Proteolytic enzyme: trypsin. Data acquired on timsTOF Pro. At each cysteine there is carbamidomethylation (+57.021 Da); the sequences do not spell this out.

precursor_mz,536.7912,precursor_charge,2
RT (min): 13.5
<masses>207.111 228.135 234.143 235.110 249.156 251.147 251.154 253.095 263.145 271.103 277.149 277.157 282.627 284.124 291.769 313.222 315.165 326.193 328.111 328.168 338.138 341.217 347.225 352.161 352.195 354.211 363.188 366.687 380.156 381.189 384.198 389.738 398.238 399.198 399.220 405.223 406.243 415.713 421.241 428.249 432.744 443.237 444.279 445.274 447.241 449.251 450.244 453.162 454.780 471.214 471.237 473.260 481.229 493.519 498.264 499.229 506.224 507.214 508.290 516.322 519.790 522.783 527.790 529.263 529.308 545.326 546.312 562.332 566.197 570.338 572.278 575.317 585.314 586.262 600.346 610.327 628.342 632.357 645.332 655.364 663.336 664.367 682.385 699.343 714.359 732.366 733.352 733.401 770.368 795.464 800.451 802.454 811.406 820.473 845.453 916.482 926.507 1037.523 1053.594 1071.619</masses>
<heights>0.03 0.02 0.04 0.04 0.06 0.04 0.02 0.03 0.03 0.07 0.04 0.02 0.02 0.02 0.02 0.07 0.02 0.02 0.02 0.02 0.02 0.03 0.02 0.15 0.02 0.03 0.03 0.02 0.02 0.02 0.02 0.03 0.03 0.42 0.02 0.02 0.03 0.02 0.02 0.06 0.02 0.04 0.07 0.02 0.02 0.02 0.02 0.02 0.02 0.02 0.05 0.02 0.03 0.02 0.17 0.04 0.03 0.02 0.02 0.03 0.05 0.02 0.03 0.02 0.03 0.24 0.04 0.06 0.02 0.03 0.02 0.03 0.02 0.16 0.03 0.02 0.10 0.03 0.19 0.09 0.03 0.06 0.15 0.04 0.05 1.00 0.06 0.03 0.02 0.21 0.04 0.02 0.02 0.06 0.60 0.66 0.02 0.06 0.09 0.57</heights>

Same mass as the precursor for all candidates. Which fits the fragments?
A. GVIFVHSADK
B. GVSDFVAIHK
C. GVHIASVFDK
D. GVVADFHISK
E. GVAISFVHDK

E, which is GVAISFVHDK.

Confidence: almost certain, 99%
Labelled peaks: 399.20: y3 +HDK, 498.26: y4 +V, 645.33: y5 +F, 732.37: y6 +S, 366.69: y6 2+, 845.45: y7 +I, 916.48: y8 +A, 228.14: b3 +GVA, 341.22: b4 +I, 428.25: b5 +S, 575.32: b6 +F, 381.19: y3-H2O, 714.36: y6-H2O, 313.22: a4, 527.79: parent-H2O 2+, 352.16: VHD internal, 471.24: SFVH internal, 499.23: FVHD internal
Looks chimeric with: YLLHTPISK (2+, m/z 536.31): 234.14: y2, 347.23: y3, 444.28: y4, 545.33: y5, 628.34: b5, 682.39: y6